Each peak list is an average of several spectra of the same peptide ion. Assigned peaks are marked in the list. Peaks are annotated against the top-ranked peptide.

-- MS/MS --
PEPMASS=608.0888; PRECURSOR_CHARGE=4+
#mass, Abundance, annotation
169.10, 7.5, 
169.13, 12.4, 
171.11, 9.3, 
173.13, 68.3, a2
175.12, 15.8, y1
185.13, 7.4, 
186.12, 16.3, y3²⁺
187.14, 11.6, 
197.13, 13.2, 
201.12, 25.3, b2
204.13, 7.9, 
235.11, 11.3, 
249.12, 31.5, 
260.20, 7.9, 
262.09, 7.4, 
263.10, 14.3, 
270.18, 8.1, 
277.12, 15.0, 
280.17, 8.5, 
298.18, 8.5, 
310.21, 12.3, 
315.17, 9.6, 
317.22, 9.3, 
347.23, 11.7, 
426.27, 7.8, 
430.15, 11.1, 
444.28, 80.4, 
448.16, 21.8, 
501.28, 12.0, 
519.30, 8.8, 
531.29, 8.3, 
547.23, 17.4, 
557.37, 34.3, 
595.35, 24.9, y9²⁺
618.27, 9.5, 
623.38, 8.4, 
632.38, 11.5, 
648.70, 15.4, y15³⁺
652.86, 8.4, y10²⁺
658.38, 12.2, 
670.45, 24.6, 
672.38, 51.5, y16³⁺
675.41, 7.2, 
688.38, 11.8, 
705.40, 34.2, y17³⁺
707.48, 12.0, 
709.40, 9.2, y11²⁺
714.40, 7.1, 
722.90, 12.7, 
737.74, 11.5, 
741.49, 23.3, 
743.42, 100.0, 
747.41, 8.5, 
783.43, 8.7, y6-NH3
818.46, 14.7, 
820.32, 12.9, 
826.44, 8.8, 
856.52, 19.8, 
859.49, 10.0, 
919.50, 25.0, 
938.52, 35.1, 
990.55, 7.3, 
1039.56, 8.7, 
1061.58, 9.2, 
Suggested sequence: SLN(+0.98)VALRQELDLYIC(+57.02)LRPVR (90%)
Modified residues: deamidation on N3 and carbamidomethylation on C15
Formula: C107H181N31O31S
Protein: Isocitrate dehydrogenase [NADP] (icd, P08200)
Organism: Escherichia coli

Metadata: The sample derives from Escherichia coli. Peptides were fragmented with HCD.